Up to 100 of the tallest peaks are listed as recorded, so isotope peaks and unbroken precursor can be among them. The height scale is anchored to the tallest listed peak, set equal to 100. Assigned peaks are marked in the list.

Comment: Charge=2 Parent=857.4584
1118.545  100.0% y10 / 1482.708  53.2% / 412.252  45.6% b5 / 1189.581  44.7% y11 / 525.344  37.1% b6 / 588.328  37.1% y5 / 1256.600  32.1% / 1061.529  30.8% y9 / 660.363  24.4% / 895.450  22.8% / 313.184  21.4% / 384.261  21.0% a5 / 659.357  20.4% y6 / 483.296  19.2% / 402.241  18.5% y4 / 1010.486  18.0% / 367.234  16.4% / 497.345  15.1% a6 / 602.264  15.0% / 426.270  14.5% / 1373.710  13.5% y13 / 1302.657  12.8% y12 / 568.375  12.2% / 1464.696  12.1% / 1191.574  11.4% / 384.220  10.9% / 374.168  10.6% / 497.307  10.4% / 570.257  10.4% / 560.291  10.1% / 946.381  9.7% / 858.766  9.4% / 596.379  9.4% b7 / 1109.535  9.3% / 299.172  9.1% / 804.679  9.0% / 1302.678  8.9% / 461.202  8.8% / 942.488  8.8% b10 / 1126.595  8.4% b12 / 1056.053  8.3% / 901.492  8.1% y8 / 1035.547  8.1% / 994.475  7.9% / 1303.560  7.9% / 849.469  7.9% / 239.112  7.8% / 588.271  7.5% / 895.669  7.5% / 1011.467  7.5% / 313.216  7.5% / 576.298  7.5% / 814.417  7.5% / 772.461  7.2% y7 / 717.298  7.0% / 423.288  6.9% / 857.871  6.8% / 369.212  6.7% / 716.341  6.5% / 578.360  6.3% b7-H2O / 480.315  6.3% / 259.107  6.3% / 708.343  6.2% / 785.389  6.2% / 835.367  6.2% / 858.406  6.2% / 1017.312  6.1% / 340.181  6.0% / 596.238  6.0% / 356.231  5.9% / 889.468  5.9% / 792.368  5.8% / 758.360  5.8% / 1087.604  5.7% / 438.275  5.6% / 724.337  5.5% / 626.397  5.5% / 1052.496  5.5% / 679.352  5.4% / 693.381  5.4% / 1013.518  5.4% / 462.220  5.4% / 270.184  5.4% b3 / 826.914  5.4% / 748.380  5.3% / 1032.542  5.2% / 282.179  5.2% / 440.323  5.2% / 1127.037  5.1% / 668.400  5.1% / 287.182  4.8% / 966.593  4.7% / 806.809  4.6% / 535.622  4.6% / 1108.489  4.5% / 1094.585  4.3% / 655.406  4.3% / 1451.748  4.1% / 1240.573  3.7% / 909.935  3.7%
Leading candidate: VLGAALAGC(cam)ELAWGVAR
Estimated probability: 99%
Could also be: none in contention
Mods: carbamidomethylation on C9
Formula: C76H124N22O21S
Intensity explained: 38%
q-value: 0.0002
Source protein: Perilipin-1 (PLIN1, O60240)
Precursor neutral mass: 1712.902 Da

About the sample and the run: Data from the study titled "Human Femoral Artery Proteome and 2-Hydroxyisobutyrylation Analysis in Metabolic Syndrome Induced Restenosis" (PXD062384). Biological source: Homo sapiens. Protease: trypsin. Run on timsTOF Pro. Processing: isotope clusters collapsed and converted to charge 1; other peaks left as measured.